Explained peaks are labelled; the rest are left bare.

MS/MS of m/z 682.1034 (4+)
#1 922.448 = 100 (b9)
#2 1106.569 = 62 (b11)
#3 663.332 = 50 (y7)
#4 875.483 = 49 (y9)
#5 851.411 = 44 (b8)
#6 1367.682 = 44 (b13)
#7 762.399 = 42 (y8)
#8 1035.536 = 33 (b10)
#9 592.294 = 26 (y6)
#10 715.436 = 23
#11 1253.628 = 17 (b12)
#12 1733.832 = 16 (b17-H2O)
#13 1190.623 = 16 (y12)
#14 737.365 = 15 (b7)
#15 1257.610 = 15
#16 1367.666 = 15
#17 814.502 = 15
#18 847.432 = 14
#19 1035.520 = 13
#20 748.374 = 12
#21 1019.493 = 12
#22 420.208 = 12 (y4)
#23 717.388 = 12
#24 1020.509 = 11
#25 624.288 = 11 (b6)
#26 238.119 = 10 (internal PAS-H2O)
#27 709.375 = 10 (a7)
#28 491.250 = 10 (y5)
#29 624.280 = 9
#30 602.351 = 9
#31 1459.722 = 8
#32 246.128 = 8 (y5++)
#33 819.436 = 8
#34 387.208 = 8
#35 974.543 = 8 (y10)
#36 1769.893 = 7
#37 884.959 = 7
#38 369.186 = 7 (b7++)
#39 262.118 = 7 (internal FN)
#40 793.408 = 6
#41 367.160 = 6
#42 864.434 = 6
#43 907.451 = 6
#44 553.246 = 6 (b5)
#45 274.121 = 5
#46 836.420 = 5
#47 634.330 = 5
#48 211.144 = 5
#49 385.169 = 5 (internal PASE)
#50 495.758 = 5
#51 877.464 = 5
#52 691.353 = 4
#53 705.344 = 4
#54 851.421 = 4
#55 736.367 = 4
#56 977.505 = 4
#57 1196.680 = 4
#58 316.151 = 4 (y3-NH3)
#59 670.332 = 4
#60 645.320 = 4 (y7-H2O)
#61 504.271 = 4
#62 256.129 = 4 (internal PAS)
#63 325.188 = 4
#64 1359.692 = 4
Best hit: RGHSDAINALAFNPASEVLVATASADK (99%)
PTMs: none | Monoisotopic mass: 2724.3831 Da | Precursor mass error: +0.5 ppm | Explained intensity: 68% | Backbone bonds with an ion: 17 of 26 | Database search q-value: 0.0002 | Precursor neutral mass: 2724.384 Da

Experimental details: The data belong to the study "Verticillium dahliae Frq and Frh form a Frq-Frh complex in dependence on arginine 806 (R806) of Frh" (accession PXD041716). The material is from Verticillium dahliae JR2. Experimental condition: strain: JR2; material: mycelium; medium: simulated xylem medium; time: 2 days; extract: GFP pull-down eluate. Enzymatic digestion was performed using trypsin. Instrument of acquisition: Q Exactive HF. Charge deconvolution was applied to those fragments whose charge was readable.